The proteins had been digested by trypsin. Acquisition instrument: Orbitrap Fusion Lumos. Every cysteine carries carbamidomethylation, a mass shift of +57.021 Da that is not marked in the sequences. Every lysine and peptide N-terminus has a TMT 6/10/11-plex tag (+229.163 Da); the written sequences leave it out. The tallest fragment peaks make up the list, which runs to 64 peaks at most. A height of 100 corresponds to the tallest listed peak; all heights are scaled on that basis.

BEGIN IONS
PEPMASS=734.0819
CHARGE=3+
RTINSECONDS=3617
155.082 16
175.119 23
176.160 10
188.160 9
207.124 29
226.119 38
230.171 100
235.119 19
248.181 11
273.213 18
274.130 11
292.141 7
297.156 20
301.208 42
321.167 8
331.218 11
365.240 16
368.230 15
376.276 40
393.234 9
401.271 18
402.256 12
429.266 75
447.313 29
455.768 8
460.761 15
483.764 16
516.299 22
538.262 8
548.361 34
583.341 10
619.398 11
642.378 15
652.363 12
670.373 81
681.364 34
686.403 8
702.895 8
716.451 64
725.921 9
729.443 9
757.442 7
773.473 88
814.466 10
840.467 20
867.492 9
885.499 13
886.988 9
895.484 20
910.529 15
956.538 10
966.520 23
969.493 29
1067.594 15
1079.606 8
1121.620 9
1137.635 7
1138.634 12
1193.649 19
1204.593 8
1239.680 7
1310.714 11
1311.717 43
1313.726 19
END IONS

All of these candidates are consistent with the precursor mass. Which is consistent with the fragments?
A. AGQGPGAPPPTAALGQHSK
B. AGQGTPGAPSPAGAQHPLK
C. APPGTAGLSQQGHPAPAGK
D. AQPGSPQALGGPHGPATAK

Answer: D
Ion types: b and y; matched: 3 for A, 3 for B, 2 for C and 17 for D.

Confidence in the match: confident
Labelled peaks:
- tag ion, 230.171
- y6, 773.473
- b5, 670.373
- b2, 429.266
- y5, 716.451
- b1, 301.208
- y1, 376.276
- internal-QP, 226.119
- y3, 548.361
- internal-PH-28, 207.124
- y2, 447.313
- b8, 966.520
- internal-PQA, 297.156
- b7, 895.484
- internal-PH, 235.119
- b11, 1193.649
- a2, 401.271
- a1, 273.213
- internal-PG, 155.082
- y7, 910.529
- a5, 642.378
- b5-18, 652.363
- y4, 619.398
- b4, 583.341
- a7, 867.492
- y10, 1121.620
- internal-PGSPQA, 538.262
- y7(2+), 455.768
- b9, 1079.606
- internal-GPH, 292.141
Likely interfering peptide: TANLGAGAAQPLR [z=2] - y1 175.119, b2 402.256, b3 516.299, b5 686.403, b6 757.442, b7 814.466, y9 840.467, b8 885.499, b9 956.538, y11 1067.594, y12 1138.634